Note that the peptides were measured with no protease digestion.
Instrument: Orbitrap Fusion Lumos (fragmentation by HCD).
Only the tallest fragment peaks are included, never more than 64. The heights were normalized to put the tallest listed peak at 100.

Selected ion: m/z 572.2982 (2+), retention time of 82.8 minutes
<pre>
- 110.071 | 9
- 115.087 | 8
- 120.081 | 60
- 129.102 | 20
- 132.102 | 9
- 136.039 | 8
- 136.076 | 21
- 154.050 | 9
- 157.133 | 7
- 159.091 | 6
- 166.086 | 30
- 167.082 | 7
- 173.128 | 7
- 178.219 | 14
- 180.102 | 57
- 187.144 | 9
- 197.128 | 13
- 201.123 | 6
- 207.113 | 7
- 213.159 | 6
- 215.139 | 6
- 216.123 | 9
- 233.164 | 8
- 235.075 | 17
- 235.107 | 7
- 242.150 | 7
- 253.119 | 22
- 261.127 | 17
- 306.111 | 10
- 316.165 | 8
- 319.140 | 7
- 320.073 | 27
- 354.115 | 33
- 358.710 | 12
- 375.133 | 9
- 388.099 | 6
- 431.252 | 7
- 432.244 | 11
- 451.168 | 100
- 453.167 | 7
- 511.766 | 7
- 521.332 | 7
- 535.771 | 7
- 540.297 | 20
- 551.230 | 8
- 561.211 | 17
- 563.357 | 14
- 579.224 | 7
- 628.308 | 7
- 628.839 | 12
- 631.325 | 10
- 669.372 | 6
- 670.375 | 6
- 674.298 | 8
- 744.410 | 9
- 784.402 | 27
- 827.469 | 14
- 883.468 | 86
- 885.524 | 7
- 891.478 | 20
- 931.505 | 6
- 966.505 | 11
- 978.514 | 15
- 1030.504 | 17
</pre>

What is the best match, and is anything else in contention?
LM[Oxidation]VDRIFSF 99%

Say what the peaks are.
120.081,immonium F
166.086,y1
197.128,b2-CH4SO
235.107,y2-H2O
253.119,y2
261.127,b2
316.165,b5++
540.297,prec-CH4SO++
631.325,b5
669.372,y5
744.410,b6
784.402,y6
883.468,y7
891.478,b7
966.505,y8-CH4SO
978.514,b8
1030.504,y8

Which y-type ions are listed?
y1, y2, y5, y6, y7 and y8.

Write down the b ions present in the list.
b2, b5, b6, b7 and b8.

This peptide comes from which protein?
Complement C2 (C2, P06681), residues 279 to 287.